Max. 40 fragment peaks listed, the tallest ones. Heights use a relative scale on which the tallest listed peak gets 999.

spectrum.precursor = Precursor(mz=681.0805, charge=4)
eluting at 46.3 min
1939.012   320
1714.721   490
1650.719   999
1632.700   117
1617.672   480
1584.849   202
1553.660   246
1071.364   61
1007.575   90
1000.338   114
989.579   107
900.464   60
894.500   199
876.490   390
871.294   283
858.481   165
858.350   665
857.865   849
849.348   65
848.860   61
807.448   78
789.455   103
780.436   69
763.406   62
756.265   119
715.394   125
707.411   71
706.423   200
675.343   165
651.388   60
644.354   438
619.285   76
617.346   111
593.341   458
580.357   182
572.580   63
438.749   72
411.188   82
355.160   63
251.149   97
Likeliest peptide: LHTLQITSLPPTDDDDDEAPM(+15.99)RPK
P(correct): 0.90
Close rivals: n/a
PTMs: oxidation on M21
Intensity explained: 64%
Backbone bonds with an ion: 8 of 23
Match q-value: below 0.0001
Species: Sordaria macrospora
Order not fixed by the main ion series: L1-H2, T3-Q5, T7-S8, P11-E18, P20-K24
Fragment ions:
251.15 b2
411.19 PPTD internal
438.75 b8-H2O²⁺
580.36 y5-CH4SO
593.34 b5
644.35 y5
706.42 b6
715.39 y6
780.44 y7-CH4SO
789.46 b7-H2O
848.86 y15-H2O²⁺
849.35 y15-NH3²⁺
857.87 y15²⁺
876.49 b8-H2O
894.50 b8
989.58 b9-H2O
1007.58 b9
1617.67 y14
1650.72 y15-CH4SO
1714.72 y15

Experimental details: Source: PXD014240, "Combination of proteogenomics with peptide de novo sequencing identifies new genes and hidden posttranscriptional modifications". This one is from Sordaria macrospora. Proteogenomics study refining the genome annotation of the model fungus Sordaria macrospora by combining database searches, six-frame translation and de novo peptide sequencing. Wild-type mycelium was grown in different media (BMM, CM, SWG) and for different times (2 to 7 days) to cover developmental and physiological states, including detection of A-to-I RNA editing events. Enzyme: trypsin.